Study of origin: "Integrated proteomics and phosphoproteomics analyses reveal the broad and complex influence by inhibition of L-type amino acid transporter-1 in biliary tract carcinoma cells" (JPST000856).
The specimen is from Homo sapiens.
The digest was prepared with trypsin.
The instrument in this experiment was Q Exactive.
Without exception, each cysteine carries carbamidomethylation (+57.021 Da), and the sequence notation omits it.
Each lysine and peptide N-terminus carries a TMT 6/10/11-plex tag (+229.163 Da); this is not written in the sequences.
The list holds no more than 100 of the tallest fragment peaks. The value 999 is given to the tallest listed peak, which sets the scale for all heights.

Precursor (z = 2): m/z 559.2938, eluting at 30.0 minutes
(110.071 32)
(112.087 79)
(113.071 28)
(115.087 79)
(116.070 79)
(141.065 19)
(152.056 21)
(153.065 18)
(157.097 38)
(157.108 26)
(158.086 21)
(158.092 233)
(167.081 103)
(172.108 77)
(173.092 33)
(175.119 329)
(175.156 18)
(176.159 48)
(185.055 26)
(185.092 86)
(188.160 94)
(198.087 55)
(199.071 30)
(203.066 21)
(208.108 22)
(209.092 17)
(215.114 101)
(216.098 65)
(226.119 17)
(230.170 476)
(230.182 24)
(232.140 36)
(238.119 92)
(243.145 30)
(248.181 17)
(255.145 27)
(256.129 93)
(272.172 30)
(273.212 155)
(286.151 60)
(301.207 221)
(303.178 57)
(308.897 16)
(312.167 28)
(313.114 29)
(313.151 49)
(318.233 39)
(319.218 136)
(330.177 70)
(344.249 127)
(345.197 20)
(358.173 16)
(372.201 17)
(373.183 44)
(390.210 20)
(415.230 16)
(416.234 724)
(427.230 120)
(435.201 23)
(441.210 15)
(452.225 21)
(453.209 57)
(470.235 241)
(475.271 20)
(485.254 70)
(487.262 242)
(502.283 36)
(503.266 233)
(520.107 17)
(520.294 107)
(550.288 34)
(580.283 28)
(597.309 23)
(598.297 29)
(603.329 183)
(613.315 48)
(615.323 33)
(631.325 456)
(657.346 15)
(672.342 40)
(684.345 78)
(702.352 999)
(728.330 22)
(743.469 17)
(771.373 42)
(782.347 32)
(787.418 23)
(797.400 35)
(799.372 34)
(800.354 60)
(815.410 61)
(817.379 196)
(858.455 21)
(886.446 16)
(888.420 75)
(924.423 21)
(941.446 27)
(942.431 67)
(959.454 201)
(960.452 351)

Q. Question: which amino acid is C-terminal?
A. Arginine, symbol R.

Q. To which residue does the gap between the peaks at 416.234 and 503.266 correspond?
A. The spacing comes out at 87.032. That corresponds to serine (S), residue mass 87.032.

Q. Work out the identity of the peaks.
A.
* 702.352 = y7
* 416.234 = b2
* 230.170 = whole tag
* 631.325 = b4
* 175.119 = y1
* 487.262 = y5
* 470.235 = y5-NH3
* 503.266 = b3
* 158.092 = y1-NH3
* 301.207 = b1
* 817.379 = y8
* 603.329 = a4
* 273.212 = a1
* 167.081 = int PS-H2O
* 215.114 = y2-NH3
* 256.129 = int PSA
* 238.119 = int PSA-H2O
* 185.092 = int PS
* 112.087 = immonium R-NH3
* 684.345 = y7-H2O
* 485.254 = b3-H2O
* 216.098 = int SQ
* 815.410 = b6
* 286.151 = y3-NH3
* 800.354 = y8-NH3
* 303.178 = y3
* 198.087 = int SQ-H2O
* 313.151 = int SQP
* 613.315 = b4-H2O
* 373.183 = y4-NH3
* 157.097 = int PS-CO
* 232.140 = y2
* 797.400 = b6-H2O
* 550.288 = p-H2O^2
* 799.372 = y8-H2O
* 615.323 = y6
* 598.297 = y6-NH3
* 185.055 = int N[Deamidated]S-H2O
* 157.108 = y1-H2O
* 787.418 = a6
* 597.309 = y6-H2O
* 858.455 = a7
* 203.066 = int N[Deamidated]S
* 390.210 = y4
* 475.271 = a3
* 226.119 = int QP
* 372.201 = y4-H2O
* 886.446 = b7

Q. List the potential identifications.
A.
1. AN[Deamidated]SQPSAGR 0.99